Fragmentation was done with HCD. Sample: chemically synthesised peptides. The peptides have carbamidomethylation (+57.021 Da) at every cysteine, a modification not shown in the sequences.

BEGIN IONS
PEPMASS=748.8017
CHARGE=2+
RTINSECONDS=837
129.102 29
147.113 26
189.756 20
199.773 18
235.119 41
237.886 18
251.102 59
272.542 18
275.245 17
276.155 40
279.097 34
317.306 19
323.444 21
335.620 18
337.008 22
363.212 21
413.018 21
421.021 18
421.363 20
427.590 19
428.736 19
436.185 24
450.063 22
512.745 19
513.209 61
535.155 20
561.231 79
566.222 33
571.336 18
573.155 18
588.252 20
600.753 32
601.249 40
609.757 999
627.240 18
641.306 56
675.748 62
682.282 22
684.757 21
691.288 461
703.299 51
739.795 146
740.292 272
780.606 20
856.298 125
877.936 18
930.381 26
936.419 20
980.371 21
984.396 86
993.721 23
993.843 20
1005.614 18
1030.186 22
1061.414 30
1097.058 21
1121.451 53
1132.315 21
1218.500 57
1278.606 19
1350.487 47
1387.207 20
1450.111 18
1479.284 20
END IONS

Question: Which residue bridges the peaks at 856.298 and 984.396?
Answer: The two peaks differ by 128.098; this matches lysine (K), residue mass 128.095.

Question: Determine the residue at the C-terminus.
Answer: K, lysine.

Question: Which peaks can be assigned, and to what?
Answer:
147.113 → y1 +K
276.155 → y2 +E
436.185 → y3 +C
856.298 → y6 +CEM
984.396 → y7 +K
1121.451 → y8 +H
561.231 → y8++
1218.500 → y9 +P
609.757 → y9++
691.288 → y10++ +Y
279.097 → b2 +DY
513.209 → b4 +PH
641.306 → b5 +K
930.381 → b7 +CE
1061.414 → b8 +M
1350.487 → b10 +CE
675.748 → b10++
129.102 → y1-H2O
600.753 → y9-H2O++
601.249 → y9-NH3++
682.282 → y10-H2O++
251.102 → a2
739.795 → parent-H2O++
740.292 → parent-NH3++
235.119 → int. PH
363.212 → int. PHK

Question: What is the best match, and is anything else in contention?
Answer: DYPHKCEMCEK
Probability: 0.99

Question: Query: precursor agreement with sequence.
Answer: The calculated value is m/z 748.8020, and the resulting error is -0.4 ppm.

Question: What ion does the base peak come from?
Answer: m/z 609.757 is assigned as y9++, that is, the last 9 residues (PHKCEMCEK), charge 2+.

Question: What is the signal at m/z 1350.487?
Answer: The annotation at m/z 1350.487 is b10, which stands for the first 10 residues (DYPHKCEMCE), charge 1+.

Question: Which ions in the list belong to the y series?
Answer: y1, y2, y3, y6, y7, y8, y9 and y10.